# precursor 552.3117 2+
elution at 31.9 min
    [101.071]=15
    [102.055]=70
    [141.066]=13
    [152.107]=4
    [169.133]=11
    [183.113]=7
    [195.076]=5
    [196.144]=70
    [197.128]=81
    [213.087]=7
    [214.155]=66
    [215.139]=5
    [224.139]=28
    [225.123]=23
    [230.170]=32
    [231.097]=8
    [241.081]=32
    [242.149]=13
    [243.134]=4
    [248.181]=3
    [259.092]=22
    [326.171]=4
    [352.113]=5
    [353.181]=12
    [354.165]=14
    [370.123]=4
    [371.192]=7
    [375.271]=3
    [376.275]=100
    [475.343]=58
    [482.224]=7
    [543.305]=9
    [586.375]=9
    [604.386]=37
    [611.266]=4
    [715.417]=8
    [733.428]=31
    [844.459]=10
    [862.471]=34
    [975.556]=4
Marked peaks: 376.275 = y1 | 102.055 = imm(E) | 214.155 = a2 | 475.343 = y2 | 604.386 = y3 | 862.471 = y5 | 230.170 = whole tag | 241.081 = EE-H2O internal | 733.428 = y4 | 224.139 = b2-H2O | 225.123 = b2-NH3 | 259.092 = EE internal | 101.071 = a1 | 354.165 = b3-NH3 | 242.149 = b2 | 353.181 = b3-H2O | 844.459 = y5-H2O | 586.375 = y3-H2O | 543.305 = precursor-H2O++ | 231.097 = EE-CO internal | 715.417 = y4-H2O | 482.224 = b4-H2O | 371.192 = b3 | 215.139 = LE-CO internal | 243.134 = LE internal | 975.556 = y6 | 611.266 = b5-H2O
Interpretation: QLEEEVK(+229.16)
Estimated probability: 0.99
Other possibilities: nothing close
Modified residues: a TMT 6/10/11-plex tag on K7
Mass error: +1.4 ppm
Intensity explained: 75%
Bond coverage: 6 of 6
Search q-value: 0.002

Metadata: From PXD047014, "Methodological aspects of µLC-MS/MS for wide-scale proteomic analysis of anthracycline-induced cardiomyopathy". Taxonomy: Oryctolagus cuniculus. Experimental condition: strain: New Zealand White; material: left ventricular myocardium; tmt channels: daunorubicin-treated and saline control, 3 animals each. Digestion enzyme: trypsin. Measured on Q Exactive (HCD).